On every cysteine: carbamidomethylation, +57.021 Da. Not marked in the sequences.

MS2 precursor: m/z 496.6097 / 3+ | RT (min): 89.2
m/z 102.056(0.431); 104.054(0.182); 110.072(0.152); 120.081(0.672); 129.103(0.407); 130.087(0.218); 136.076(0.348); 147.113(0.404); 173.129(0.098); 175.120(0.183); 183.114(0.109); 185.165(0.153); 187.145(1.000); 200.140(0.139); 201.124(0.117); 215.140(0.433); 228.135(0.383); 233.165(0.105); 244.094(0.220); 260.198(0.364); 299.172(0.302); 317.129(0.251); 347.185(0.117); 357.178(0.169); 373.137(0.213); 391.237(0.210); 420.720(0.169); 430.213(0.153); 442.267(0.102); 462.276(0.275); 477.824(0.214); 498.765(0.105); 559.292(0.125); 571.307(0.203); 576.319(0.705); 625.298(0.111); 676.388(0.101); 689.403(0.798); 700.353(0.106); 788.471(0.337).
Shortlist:
1. TIINEEVLNAMLK (very strong, 99%)
Elemental formula: C65H114N16O21S
Monoisotopic mass: 1486.8065 Da
Precursor mass error: +0.5 ppm
Bond coverage: 10 of 12
Precursor neutral mass: 1486.807 Da
Ions assigned: immonium E 102.06 | immonium M 104.05 | y1-H2O 129.10 | y1-NH3 130.09 | y1 147.11 | a2 187.15 | internal IN-CO 200.14 | b2 215.14 | internal IN 228.14 | internal NE 244.09 | y2 260.20 | internal LNA 299.17 | internal NAM 317.13 | internal INE 357.18 | internal NEE 373.14 | y3 391.24 | internal LNAM 430.21 | b4 442.27 | y4 462.28 | y5-NH3 559.29 | b5 571.31 | y5 576.32 | y6 689.40 | b6 700.35 | y7 788.47

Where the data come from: The sample comes from Homo sapiens. Sample conditions: material: bladder tissue; method: LC-MS/MS, Q Exactive HF. Which fragmentation method? HCD.